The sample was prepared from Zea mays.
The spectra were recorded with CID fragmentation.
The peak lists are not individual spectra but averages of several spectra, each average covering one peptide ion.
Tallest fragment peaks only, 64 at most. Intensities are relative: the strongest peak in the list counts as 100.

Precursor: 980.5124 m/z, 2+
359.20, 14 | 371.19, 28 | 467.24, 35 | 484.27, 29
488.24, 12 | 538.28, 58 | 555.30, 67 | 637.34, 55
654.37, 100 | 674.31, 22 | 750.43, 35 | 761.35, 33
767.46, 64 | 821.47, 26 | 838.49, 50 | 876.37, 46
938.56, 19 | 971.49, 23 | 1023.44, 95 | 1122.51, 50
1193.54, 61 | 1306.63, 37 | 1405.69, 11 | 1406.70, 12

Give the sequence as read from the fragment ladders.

In neutral form, the 2+ precursor at m/z 980.5124 has a mass of 1959.010 Da.

The y ladder begins at 19.018 (water plus a proton) and is read from the C-terminus:
y ion 359.20: +340.18 = a gap, left open
y ion 488.24: +129.04 = E
y ion 674.31: +186.07 = W
y ion 761.35: +87.04 = S
y ion 876.37: +115.02 = D
y ion 1023.44: +147.07 = F
y ion 1122.51: +99.07 = V
y ion 1193.54: +71.03 = A
y ion 1306.63: +113.09 = L/I
y ion 1405.69: +99.06 = V
Step from the final y ion to the whole peptide (MH+): 554.33 = a gap, left open

b series (read from the N-terminus; start 1.007, a proton):
b ion 371.19: +370.18 = a gap, left open
b ion 484.27: +113.08 = L/I
b ion 555.30: +71.03 = A
b ion 654.37: +99.07 = V
b ion 767.46: +113.09 = L/I
b ion 838.49: +71.03 = A

These singly charged ions give only part of the sequence: (370.18 Da)LAVLAVFDSWE(340.18 Da). Mass does not tell L from I, so L stands for either.

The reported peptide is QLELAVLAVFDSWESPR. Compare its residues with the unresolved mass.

370.18: QLE, 370.185 by calculation
340.18: SPR, 340.186 by calculation
The whole peptide comes to 1959.010 Da, against 1959.010 measured.

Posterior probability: 0.99
Fragment annotation:
654.37  b6
1023.44  y8
555.30  b5
767.46  b7
1193.54  y10
538.28  b5-NH3
637.34  b6-NH3
838.49  b8
1122.51  y9
876.37  y7
1306.63  y11
750.43  b7-NH3
467.24  b4-NH3
761.35  y6
484.27  b4
371.19  b3
821.47  b8-NH3
971.49  prec-H2O 2+
674.31  y5
359.20  y3
488.24  y4
1406.70  y12 isotope
1405.69  y12